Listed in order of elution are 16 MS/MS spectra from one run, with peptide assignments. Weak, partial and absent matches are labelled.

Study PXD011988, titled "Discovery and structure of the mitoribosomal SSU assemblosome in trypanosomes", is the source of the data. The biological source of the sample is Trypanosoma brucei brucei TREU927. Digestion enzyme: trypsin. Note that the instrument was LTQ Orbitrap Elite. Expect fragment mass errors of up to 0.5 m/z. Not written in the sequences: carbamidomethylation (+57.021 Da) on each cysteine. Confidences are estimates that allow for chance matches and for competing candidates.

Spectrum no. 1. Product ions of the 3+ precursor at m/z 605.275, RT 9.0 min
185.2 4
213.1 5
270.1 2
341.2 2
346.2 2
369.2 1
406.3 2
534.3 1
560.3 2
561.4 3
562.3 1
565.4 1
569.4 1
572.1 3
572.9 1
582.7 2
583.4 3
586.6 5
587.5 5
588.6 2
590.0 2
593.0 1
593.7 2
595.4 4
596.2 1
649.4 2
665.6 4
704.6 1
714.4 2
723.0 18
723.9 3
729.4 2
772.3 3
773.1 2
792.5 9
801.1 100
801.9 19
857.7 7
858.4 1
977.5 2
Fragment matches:
665.6  y12^2
723.0  y13^2
772.3  y14^2
801.1  y15^2
857.7  y16^2
572.1  y16^3
213.1  b2
582.7  b11^2
Proposed sequence: VLGVDAEHNNDNESSGR selected as M+1
Probability correct: 98%
Also possible: none in contention
Modified residues: none; Formula: C71H113N25O31; Neutral mass: 1812.803 Da (M+1 peak)

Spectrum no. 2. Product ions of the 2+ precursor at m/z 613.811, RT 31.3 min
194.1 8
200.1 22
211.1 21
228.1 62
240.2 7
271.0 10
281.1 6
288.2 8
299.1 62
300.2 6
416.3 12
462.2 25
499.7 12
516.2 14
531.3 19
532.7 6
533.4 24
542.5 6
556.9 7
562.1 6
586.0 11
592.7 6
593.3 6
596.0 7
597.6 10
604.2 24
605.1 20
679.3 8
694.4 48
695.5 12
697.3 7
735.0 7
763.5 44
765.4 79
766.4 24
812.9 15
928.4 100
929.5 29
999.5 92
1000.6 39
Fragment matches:
288.2  y2
416.3  y4
531.3  y5
694.4  y6
765.4  y7
928.4  y8
999.5  y9
556.9  y10^2
228.1  b2
299.1  b3
462.2  b4
533.4  b5
211.1  b2-NH3
281.1  b3-H2O
516.2  b5-NH3
679.3  b6-NH3
200.1  a2
271.0  a3 or y2-NH3
695.5  y6 isotope
766.4  y7 isotope
929.5  y8 isotope
1000.6  y9 isotope
Proposed sequence: NLAYAYN[+0.9840]GALR
Probability correct: 98%
Also possible: none in contention
Modified residues: deamidation on N7; Formula: C55H83N15O17; Neutral mass: 1225.607 Da

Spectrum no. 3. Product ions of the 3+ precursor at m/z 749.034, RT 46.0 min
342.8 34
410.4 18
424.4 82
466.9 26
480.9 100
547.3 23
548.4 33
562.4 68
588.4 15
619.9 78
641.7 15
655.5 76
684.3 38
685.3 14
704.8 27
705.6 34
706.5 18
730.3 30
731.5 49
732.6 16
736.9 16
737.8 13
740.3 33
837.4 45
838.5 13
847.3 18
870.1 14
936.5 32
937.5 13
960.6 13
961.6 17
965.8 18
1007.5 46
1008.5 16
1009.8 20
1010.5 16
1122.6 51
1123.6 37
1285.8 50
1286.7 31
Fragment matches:
837.4  y8
936.5  y9
1007.5  y10
1122.6  y11
1285.8  y12
547.3  b5
684.3  b6
342.8  b6^2
847.3  b7
424.4  b7^2
960.6  b8
480.9  b8^2
619.9  b10^2
655.5  b11^2
704.8  b12^2
870.1  b15^2
685.3  b6 isotope
838.5  y8 isotope
937.5  y9 isotope
1008.5  y10 isotope
1286.7  y12 isotope
Proposed sequence: RFGADHYIYN[+0.9840]AVMQAAAFAK
Probability correct: 99%
Also possible: none in contention
Modified residues: deamidation on N10; Formula: C103H149N27O28S; Neutral mass: 2244.080 Da

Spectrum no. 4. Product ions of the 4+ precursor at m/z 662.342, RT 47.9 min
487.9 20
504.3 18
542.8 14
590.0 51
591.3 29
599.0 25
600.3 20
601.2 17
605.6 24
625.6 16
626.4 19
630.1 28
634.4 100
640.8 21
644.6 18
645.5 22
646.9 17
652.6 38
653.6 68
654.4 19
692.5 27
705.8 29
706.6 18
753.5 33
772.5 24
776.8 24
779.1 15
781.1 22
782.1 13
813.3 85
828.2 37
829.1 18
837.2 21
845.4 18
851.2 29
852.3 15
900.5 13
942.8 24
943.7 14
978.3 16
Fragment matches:
504.3  y5
692.5  y7
487.9  y10^2
837.2  b15^2
942.8  b17^2
978.3  b18^2
705.8  y14^2 or y20^3
828.2  b15-H2O^2 or b24-H2O^3
Proposed sequence: LPTGYFVEETVHVSLPNATSN[+0.9840]GGKK
Probability correct: 35%
Also possible: none in contention
Neutral mass: 2645.339 Da

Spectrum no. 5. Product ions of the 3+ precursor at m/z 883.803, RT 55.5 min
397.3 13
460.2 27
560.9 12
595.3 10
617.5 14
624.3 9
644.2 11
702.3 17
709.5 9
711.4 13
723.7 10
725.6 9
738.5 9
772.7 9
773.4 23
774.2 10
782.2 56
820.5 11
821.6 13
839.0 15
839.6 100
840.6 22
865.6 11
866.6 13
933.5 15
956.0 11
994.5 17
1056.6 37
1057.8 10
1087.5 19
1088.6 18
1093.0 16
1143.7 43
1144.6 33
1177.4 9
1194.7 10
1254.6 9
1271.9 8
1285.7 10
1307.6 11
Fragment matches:
820.5  y7
933.5  y8
1087.5  y10
560.9  b11^2
617.5  b12^2
782.2  b15^2
821.6  b16-H2O^2
956.0  b19-H2O^2
Proposed sequence: GVATVHNTQLVLLDTPGIVICN[+0.9840]GEK
Probability correct: 60%
Also possible: none in contention
Neutral mass: 2648.387 Da

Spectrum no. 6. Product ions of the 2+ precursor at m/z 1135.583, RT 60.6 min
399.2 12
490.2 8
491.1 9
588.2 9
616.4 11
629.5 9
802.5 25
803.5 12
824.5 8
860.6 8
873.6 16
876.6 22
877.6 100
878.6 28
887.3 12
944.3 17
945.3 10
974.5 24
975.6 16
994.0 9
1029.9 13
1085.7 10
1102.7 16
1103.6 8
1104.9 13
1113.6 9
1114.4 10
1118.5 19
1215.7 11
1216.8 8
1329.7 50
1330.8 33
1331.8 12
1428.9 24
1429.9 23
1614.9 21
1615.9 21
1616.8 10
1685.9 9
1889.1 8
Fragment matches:
616.4  y5
802.5  y6
873.6  y7
974.5  y8
1102.7  y9
1215.7  y10
1329.7  y11
1428.9  y12
1614.9  y13
1685.9  y14
887.3  y15^2
944.3  y16^2
1085.7  y19^2
824.5  b8-NH3
803.5  y6 isotope
975.6  y8 isotope
1103.6  y9 isotope
1216.8  y10 isotope
1330.8  y11 isotope
1429.9  y12 isotope
1615.9  y13 isotope
Proposed sequence: VLAVNSAWVNLQTAWCTHAK selected as M+1
Probability correct: 90%
Also possible: VLAVN[+0.9840]SAWVNLQTAWCTHAK (10%)
Either deamidation, or the instrument picked a heavier isotope.
Modified residues: only the fixed ones; Formula: C102H157N29O28S; Neutral mass: 2269.151 Da (M+1 peak)

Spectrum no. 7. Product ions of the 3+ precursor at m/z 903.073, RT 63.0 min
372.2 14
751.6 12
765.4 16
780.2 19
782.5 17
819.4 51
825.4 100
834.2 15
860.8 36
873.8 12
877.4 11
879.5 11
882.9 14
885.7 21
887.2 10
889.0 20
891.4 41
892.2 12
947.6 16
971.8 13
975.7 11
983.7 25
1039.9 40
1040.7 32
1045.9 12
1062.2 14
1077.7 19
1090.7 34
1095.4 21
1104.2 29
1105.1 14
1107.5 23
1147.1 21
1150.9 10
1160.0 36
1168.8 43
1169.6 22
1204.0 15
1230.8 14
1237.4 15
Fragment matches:
765.4  y7
782.5  y14^2
983.7  y18^2
1039.9  y19^2
1104.2  y20^2
1168.8  y21^2
1237.4  y22^2
825.4  y22^3
372.2  b3
971.8  b17^2
1230.8  b22^2
1090.7  b20-H2O^2
879.5  b16-H2O^2 or y23^3
Proposed sequence: AYHEQLSVSEISNAVFEPASMMTK plus a calcium ion in place of two protons (+37.947 Da), site not determined
Probability correct: 40%
Also possible: none in contention
Neutral mass: 2706.197 Da

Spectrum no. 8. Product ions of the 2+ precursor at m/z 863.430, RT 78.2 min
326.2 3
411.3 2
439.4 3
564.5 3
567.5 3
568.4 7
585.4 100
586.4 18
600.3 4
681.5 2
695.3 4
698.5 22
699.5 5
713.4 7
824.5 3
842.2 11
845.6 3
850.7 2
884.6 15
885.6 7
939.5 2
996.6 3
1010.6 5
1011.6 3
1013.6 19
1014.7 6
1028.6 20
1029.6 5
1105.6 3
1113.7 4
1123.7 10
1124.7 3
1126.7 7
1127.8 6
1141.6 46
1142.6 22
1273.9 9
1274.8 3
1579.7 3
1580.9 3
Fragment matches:
585.4  y5
698.5  y6
884.6  y7
1013.6  y8
1126.7  y9
1273.9  y10
600.3  b5
713.4  b6
1028.6  b8
1141.6  b9
1579.7  b13
567.5  y5-H2O
568.4  y5-NH3
681.5  y6-NH3
996.6  y8-NH3
695.3  b6-H2O
824.5  b7-H2O
1010.6  b8-H2O
1123.7  b9-H2O
586.4  y5 isotope
699.5  y6 isotope
885.6  y7 isotope
1014.7  y8 isotope
1029.6  b8 isotope
1127.8  y9 isotope
1142.6  b9 isotope
1274.8  y10 isotope
Proposed sequence: N[+0.9840]SSYFIEWIPNNIK
Probability correct: 98%
Also possible: none in contention
Modified residues: deamidation on N1; Formula: C81H116N18O24; Neutral mass: 1724.845 Da

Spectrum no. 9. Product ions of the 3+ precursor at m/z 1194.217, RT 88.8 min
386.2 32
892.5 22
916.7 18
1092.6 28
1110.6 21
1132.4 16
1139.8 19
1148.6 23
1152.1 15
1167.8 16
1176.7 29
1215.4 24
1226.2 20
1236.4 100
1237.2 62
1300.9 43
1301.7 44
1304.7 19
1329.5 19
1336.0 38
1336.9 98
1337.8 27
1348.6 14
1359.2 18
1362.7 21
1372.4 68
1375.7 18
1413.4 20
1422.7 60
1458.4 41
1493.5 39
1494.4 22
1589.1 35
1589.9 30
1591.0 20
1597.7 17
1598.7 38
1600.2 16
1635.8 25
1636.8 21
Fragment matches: nothing assigned
Proposed sequence: unassigned
Neutral mass: 3579.629 Da

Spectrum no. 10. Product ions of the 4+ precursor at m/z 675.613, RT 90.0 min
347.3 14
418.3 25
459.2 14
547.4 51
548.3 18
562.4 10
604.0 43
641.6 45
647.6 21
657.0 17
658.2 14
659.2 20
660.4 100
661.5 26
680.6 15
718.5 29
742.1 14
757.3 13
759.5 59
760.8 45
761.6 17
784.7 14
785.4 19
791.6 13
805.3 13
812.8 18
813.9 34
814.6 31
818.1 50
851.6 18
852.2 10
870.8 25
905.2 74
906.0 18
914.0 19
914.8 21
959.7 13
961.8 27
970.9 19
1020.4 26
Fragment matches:
347.3  y3
418.3  y4
547.4  y5
660.4  y6
759.5  y7
959.7  y9
459.2  b4
757.3  b13^2
813.9  b14^2
870.8  b15^2
914.0  b16^2
970.9  b17^2
1020.4  b18^2
905.2  b16-H2O^2
548.3  y5 isotope
661.5  y6 isotope
Proposed sequence: NMNVVQRPCIEDGLLSLVLEAVTK selected as M+1
Probability correct: 90%
Also possible: none in contention
Modified residues: only the fixed ones; Formula: C116H200N32O37S2; Neutral mass: 2698.423 Da (M+1 peak)

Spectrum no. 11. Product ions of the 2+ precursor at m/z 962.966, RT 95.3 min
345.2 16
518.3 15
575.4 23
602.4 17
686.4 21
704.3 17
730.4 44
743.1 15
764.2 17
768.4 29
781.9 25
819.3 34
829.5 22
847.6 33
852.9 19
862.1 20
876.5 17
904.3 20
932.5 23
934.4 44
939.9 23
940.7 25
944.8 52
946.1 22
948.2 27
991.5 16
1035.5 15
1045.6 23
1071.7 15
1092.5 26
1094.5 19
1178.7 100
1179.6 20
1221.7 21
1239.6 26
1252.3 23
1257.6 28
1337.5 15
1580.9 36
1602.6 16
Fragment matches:
934.4  y9
1035.5  y10
1221.7  y12
575.4  b5
704.3  b6
819.3  b7
991.5  b9
1092.5  b10
1239.6  b11
1580.9  b14
847.6  b15^2
345.2  y4 or a3
686.4  y7 or b6-H2O
Proposed sequence: DKEAMEN[+0.9840]ATTFLDLLGGV
Probability correct: 98%
Also possible: none in contention
Modified residues: deamidation on N7; Formula: C83H133N19O31S; Neutral mass: 1923.917 Da

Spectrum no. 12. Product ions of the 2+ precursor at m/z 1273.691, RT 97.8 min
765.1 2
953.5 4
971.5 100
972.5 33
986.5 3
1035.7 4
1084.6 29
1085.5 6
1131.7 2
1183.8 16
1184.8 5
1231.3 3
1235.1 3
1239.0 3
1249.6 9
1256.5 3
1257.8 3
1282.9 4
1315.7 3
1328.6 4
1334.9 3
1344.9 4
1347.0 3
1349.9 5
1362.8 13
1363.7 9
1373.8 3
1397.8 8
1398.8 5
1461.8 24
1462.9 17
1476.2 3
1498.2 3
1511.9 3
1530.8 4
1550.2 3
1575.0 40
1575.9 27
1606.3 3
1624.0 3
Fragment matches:
971.5  y9
1084.6  y10
1183.8  y11
1282.9  y12
1397.8  y13
1624.0  y15
1035.7  b9
1362.8  b12
1461.8  b13
1575.0  b14
953.5  y9-H2O
1131.7  b10-NH3
1344.9  b12-H2O
1334.9  a12
972.5  y9 isotope
1085.5  y10 isotope
1184.8  y11 isotope
1363.7  b12 isotope
1398.8  y13 isotope
1462.9  b13 isotope
1575.9  b14 isotope
Proposed sequence: IFLQYADALLDVVIPGEEGIVDR selected as M+1
Probability correct: 90%
Also possible: none in contention
Modified residues: none; Formula: C117H185N27O36; Neutral mass: 2545.367 Da (M+1 peak)

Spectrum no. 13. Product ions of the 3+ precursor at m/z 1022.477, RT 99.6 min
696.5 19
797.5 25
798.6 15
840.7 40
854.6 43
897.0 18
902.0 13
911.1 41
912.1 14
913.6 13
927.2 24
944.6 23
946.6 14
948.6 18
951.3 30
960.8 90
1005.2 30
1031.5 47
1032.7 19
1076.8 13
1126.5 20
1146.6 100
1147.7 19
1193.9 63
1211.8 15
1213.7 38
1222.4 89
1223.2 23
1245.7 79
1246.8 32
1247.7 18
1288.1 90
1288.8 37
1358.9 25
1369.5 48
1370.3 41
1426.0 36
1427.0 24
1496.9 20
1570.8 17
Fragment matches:
696.5  y6
797.5  y7
944.6  y8
1031.5  y9
1146.6  y10
1245.7  y11
1358.9  y12
927.2  y16^2
1193.9  y21^2
1222.4  y22^2
1369.5  y24^2
1426.0  y25^2
1076.8  b10
1213.7  b11
1570.8  b14
854.6  b15^2
911.1  b16^2
960.8  b17^2
902.0  b16-H2O^2
798.6  y7 isotope
1032.7  y9 isotope
1147.7  y10 isotope
1246.8  y11 isotope
Proposed sequence: SQLYMGPDLADLEDHLVDSFTSYLSAR with a sodium ion in place of a proton (+21.982 Da); the site is not settled
Probability correct: 90%
Also possible: none in contention
Neutral mass: 3064.409 Da

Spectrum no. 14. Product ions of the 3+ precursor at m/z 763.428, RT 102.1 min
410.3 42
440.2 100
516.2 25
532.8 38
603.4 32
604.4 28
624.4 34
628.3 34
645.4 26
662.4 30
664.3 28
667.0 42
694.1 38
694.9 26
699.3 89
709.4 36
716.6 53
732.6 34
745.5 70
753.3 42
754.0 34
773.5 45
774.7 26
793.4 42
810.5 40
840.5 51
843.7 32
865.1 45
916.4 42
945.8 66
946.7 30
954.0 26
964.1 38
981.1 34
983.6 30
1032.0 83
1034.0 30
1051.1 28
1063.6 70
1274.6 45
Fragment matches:
440.2  y4
603.4  y5
716.6  y6
773.5  y7
945.8  y17^2
981.1  y18^2
1032.0  y19^2
645.4  b12^2
843.7  b16^2
Proposed sequence: ILTANQLGDILDILGLYPPAR + a sodium ion in place of a proton (+21.982 Da) (site open)
Probability correct: 40%
Also possible: none in contention
Neutral mass: 2287.262 Da

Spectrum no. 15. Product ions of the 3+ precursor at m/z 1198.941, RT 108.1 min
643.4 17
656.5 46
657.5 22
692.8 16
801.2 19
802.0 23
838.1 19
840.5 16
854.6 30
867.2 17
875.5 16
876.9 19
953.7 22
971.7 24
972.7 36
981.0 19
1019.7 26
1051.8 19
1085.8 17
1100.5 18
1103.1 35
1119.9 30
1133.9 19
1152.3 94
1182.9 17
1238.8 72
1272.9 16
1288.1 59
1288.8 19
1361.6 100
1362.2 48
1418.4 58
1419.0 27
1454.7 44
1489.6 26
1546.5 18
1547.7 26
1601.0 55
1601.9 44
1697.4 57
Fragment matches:
1133.9  y9
867.2  y14^2
981.0  y16^2
1103.1  y18^2
1238.8  y21^2
1288.1  y22^2
1361.6  y23^2
1418.4  y24^2
1489.6  y26^2
1697.4  y30^2
1019.7  b10
656.5  y5-NH3
854.6  b9-H2O
1100.5  b11-H2O
657.5  y5-NH3 isotope
Proposed sequence: TVETADAAIFVTAVDEDIMPEELSLMQ[+0.9840]YLHLK selected as M+1
Probability correct: 90%
Also possible: none in contention
Modified residues: deamidation on Q27; Formula: C160H253N35O54S2; Neutral mass: 3593.801 Da (M+1 peak)

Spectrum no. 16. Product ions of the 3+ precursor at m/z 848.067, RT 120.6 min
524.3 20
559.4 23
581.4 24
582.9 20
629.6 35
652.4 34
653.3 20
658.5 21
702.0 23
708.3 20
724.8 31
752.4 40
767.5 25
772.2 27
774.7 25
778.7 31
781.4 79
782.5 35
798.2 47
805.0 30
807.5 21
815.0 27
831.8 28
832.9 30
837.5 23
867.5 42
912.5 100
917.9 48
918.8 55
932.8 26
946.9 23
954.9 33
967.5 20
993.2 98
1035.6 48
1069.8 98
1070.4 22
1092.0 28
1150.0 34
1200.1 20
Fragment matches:
524.3  y4
581.4  y5
652.4  y6
781.4  y7
917.9  y16^2
967.5  y17^2
1150.0  y20^2
708.3  b6
807.5  b7
724.8  b12^2
831.8  b14^2
1092.0  b19^2
782.5  y7 isotope
Proposed sequence: WGYDSVVQVDYNTLVEAGYVSR with a sodium ion in place of a proton (+21.982 Da) (unlocalised)
Probability correct: 40%
Also possible: none in contention
Neutral mass: 2541.179 Da